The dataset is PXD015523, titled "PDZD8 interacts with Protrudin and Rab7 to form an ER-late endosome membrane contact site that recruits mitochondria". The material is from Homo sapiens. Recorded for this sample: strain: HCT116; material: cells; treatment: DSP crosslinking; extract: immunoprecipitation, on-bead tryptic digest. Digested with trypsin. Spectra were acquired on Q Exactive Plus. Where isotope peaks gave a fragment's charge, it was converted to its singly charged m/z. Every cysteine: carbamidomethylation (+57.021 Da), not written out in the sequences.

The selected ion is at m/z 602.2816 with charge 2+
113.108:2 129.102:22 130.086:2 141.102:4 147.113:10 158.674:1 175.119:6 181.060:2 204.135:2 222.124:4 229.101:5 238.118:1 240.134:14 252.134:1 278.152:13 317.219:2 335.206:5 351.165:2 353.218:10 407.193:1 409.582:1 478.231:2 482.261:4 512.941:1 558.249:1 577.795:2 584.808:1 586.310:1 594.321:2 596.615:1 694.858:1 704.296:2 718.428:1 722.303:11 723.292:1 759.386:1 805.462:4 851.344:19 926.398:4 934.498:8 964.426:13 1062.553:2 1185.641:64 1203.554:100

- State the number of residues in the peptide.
  10 residues long.

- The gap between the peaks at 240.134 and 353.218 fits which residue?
  The separation is 113.084, consistent with leucine or isoleucine (L/I) at residue mass 113.084.

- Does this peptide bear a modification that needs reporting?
  Affirmative: cyclisation to pyroglutamate on the N-terminus.

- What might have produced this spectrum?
  [Gln->pyro-Glu]-QKLEEDAEMK, 99%

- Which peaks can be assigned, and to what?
  1203.554 → p
129.102 → y1-H2O
851.344 → y7
240.134 → b2
278.152 → y2
964.426 → y8
722.303 → y6
147.113 → y1
353.218 → b3
335.206 → b3-H2O
482.261 → b4
926.398 → b8
222.124 → b2-H2O
478.231 → y4
130.086 → y1-NH3
704.296 → y6-H2O
407.193 → y3